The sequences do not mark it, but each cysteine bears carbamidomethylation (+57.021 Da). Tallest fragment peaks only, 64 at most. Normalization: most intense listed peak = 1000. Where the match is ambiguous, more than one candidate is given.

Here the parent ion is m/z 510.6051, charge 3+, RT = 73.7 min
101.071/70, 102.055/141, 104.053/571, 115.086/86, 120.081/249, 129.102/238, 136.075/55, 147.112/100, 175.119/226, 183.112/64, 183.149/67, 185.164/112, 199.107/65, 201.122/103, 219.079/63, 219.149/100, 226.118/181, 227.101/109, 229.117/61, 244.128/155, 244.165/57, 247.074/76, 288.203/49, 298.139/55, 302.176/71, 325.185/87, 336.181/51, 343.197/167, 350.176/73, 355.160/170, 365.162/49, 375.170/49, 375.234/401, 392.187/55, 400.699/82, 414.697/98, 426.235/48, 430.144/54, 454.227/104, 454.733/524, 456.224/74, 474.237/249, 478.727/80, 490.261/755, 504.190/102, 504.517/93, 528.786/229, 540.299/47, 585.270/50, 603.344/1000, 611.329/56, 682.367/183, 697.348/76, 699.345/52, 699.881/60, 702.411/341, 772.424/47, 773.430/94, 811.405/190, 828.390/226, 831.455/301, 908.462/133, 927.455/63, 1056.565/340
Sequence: MDKVPQEVIDSIR
Est. probability: 99%
Modifications: none; Formula: C65H112N18O22S; Monoisotopic mass: 1528.7919 Da; Share of listed intensity explained: 67%; Backbone bonds with an ion: 11 of 12; Source protein: Isopropylmalate dehydrogenase-like domain-containing protein (AXG93_1913s1520, A0A176WIK8); Residues: 100-112; Protein's organism: Marchantia polymorpha; Measured neutral mass: 1528.793 Da; Order not shown by the fragments: P5-Q6
Interpreted peaks:
m/z 603.344: y5
m/z 490.261: y4
m/z 104.053: Imm-M
m/z 375.234: y3
m/z 702.411: y6
m/z 1056.565: y9
m/z 831.455: y7
m/z 474.237: b4
m/z 528.786: y9^2
m/z 828.390: b7
m/z 175.119: y1
m/z 226.118: PQ internal
m/z 355.160: PQE internal
m/z 343.197: y6-17^2
m/z 244.128: DK internal
m/z 102.055: Imm-E
m/z 454.227: VPQE internal
m/z 201.122: SI internal
m/z 414.697: b7^2
m/z 325.185: VPQ internal
m/z 247.074: b2
m/z 456.224: b4-18
m/z 350.176: b6^2
m/z 302.176: y5^2
m/z 101.071: Imm-Q
m/z 183.112: SI-18 internal
m/z 219.079: a2
m/z 927.455: b8
m/z 229.117: EV internal
m/z 699.881: y12^2
m/z 699.345: b6
m/z 288.203: y2
m/z 375.170: b3
Likely interfering peptide: IPEAAFFAR [z=2] - y5 611.329, y6 682.367, y7 811.405, y8 908.462

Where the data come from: Sample organism: Marchantia polymorpha. Experimental condition: run type: fraction series; material: thallus with rhizoids; pooled conditions: Tak-1, Tak-2, Mpfer-1, Mpmri-1; extract: strong cation exchange fractionation; fraction: SCX fraction 7. Digest: trypsin. MS2 spectra: HCD, acquired on Q Exactive Plus.